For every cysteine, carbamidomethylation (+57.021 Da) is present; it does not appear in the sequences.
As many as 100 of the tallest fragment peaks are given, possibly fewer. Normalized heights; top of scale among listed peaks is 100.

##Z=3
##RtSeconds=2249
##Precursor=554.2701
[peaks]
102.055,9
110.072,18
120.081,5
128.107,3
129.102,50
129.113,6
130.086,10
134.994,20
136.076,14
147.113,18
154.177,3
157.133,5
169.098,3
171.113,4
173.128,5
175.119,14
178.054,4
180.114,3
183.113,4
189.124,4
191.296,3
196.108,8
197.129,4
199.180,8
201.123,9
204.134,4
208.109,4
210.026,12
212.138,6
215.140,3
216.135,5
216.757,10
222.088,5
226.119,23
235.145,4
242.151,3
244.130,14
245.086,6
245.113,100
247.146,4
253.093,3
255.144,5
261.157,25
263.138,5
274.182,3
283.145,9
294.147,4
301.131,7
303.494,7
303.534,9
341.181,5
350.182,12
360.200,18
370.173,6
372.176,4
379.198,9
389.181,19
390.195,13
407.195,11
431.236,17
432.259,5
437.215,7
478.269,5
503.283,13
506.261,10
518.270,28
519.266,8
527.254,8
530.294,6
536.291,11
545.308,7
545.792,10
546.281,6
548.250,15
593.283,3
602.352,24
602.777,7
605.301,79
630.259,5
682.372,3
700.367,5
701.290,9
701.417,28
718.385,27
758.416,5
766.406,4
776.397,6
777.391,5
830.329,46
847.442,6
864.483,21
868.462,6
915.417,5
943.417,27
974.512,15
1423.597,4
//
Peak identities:
175.119,y1
360.200,y3
431.236,y4
518.270,y5
605.301,y6
718.385,y7
301.131,b2
630.259,b5
701.290,b6
830.329,b7
943.417,b8
294.147,y6-H2O 2+
915.417,a8
102.055,immonium E
110.072,immonium H
129.113,immonium R
136.076,immonium Y
Ranking:
* YHAEEAEIISSAGQR, confident, 99%
Molecular formula: C70H109N21O26
Calculated monoisotopic mass: 1659.7853 Da
Mass error: +1.9 ppm
Matched intensity: 30%
Bond coverage: 10 of 14
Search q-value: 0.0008
Observed mass: 1659.788 Da

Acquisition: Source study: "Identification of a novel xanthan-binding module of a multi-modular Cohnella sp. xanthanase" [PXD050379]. Sample origin: Cohnella sp. Conditions of this sample: strain: 56 VKM B-36720; genome: JAZDQE000000000; material: culture supernatant (secretome); extract: in-gel tryptic digest. The peptides result from digestion with trypsin. Instrument and fragmentation method: Q Exactive HF, HCD.